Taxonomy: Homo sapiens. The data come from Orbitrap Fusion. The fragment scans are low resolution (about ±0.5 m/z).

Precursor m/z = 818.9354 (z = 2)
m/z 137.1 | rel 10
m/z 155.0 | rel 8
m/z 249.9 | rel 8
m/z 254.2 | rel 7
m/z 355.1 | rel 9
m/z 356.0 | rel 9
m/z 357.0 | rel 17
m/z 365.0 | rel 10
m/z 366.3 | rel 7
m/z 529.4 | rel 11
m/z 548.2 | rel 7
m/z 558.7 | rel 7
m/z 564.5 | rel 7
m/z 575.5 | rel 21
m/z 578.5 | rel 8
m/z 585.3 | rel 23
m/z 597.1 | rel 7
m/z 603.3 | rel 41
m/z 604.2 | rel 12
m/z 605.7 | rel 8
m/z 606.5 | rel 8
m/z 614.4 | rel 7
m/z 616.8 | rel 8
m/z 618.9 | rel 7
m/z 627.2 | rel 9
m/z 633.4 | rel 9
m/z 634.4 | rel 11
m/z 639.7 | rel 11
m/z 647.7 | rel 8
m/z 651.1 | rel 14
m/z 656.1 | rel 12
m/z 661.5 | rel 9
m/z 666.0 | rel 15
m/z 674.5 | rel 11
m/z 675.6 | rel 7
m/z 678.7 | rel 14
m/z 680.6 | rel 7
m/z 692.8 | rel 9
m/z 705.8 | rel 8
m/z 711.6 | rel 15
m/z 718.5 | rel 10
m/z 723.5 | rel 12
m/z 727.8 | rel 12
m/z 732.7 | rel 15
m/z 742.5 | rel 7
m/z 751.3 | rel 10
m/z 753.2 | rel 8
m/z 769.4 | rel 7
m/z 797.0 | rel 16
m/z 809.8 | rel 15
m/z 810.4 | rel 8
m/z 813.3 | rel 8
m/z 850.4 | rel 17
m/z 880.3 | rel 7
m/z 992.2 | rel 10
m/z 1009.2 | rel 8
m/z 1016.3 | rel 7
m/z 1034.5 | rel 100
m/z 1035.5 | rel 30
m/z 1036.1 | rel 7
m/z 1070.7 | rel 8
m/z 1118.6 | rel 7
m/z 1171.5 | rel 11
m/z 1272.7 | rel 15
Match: K[Label:13C(6)15N(2)]IDTHPSPSHSSTVK[Label:13C(6)15N(2)] - firm
PTMs: a heavy SILAC label on K1 and a heavy SILAC label on K15
Theoretical neutral mass: 1635.8551 Da
Error: +0.7 ppm
Intensity explained: 42%
Protein: THO complex subunit 2 (THOC2, Q8NI27)
Precursor neutral mass: 1635.856 Da
Fragment assignments: 137.1: y(1)-H2O, 155.0: y(1), 254.2: y(2), 355.1: y(3), 365.0: b(3), 529.4: y(5), 585.3: b(5)-H2O, 603.3: b(5), 604.2: b(5) isotope, 753.2: y(7), 769.4: b(7)-H2O, 809.8: p-H2O++, 850.4: y(8), 1034.5: y(10), 1035.5: y(10) isotope, 1171.5: y(11), 1272.7: y(12)